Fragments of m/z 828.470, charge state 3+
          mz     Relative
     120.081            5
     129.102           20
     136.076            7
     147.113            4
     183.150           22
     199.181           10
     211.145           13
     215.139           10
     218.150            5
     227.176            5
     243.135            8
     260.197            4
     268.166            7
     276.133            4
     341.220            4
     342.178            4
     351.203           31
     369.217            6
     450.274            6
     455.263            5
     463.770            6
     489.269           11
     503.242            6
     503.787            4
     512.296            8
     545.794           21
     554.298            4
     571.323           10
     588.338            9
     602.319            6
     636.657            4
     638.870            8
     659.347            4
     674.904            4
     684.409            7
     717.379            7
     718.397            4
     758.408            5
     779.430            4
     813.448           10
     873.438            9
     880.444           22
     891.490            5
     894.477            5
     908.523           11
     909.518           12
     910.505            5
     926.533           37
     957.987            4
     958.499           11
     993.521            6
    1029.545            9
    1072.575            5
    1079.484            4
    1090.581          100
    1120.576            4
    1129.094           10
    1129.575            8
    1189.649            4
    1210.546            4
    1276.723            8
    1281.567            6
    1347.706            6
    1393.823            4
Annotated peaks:
129.102  y1-H2O
136.076  imm. Y
147.113  y1
183.150  int. LP-CO
211.145  int. LP
215.139  a2
218.150  y2
243.135  b2
268.166  int. PIG
369.217  int. PIGT
463.770  b8++
489.269  y5
503.787  b9-NH3++
512.296  b9++
545.794  y10++
588.338  y6
602.319  int. PIYEV
638.870  b12-H2O++
717.379  y7
779.430  y15++
813.448  b7
880.444  y8
908.523  b8-H2O
926.533  b8
993.521  y9
1072.575  y10-H2O
1090.581  y10
1189.649  y11
1276.723  b12-H2O
Candidates:
1. EIIKNTNLPIGTVPIYEVGVDAK - near certain
Formula: C113H187N27O35
Explained intensity: 63%
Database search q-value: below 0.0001
Neutral mass: 2482.388 Da
Residues the ladder does not order: E1-I2, I3-N7, I10-T12, G19-D21
Probably co-isolated: LLNNIQELAMANKPVDSEIELK, charge 3, m/z 828.12; its peaks: b2 227.176, y2 260.197, b3 341.220, b4 455.263, y6 718.397, y9 1029.545

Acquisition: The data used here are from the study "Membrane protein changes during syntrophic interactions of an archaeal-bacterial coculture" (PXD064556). Organisms in this study: Nitratidesulfovibrio vulgaris str. Hildenborough and Methanococcus maripaludis S2. Recorded for this sample: treatment: monoculture; material: whole cells; medium: CCMA medium, anaerobic, 37 °C; time: stationary phase. Digestion protease: trypsin. Acquisition: HCD on Orbitrap Exploris 480.